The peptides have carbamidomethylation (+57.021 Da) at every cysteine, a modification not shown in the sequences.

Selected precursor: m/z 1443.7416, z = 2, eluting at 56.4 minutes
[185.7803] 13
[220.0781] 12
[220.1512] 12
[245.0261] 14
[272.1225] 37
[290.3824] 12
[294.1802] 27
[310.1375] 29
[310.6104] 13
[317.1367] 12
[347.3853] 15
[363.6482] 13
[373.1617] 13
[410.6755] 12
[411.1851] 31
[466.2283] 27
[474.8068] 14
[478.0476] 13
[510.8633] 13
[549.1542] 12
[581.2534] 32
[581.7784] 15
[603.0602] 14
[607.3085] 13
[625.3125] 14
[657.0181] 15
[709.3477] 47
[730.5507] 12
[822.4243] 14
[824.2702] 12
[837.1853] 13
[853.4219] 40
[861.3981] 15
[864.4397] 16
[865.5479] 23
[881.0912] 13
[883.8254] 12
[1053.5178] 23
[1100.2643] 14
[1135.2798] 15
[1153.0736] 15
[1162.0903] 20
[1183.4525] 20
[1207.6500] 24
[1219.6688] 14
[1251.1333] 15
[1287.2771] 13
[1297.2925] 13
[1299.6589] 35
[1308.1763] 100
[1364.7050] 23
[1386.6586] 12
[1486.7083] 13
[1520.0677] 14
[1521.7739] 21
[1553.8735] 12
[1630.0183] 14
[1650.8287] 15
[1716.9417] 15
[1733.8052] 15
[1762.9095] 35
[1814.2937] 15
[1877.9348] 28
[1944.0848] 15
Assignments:
* 294.18 = y2 +FK
* 709.35 = y6
* 822.42 = y7 +I
* 1521.77 = y13
* 1762.91 = y15 +LQ
* 1877.93 = y16 +D
* 1308.18 = y23^2+
* 1364.71 = y24^2+ +L
* 272.12 = b2 +[Carbamyl]-DL
* 466.23 = b4 +PP
* 581.25 = b5 +D
* 1251.13 = y22-NH3^2+
* 1299.66 = y23-NH3^2+
* 310.14 = int. PPD
* 411.19 = int. PPDT
* 625.31 = int. PPDTTL
First choice: [Carbamyl]-DLPPDTTLLDLQNNKITEIKDGDFK
Match probability: 0.90
Modified residues: carbamylation on the N-terminus; Elemental formula: C126H204N32O45; Share of listed intensity explained: 42%; Source protein: Decorin (DCN, P07585); Location: 78-102; Precursor neutral mass: 2885.469 Da; Residues whose order the peaks leave open: T6-L9, L11-Q12, N13-E18, K20-D23, F24-K25

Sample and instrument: Sample source (organism): Homo sapiens. Experimental condition: clinical group: histologically normal; time: fetal; material: testis; extract: basic reversed-phase peptide fractionation; method: basic reversed-phase fractionation, LTQ Orbitrap Elite; fraction: 04. The protease used was trypsin. The peptide ions were fragmented by HCD.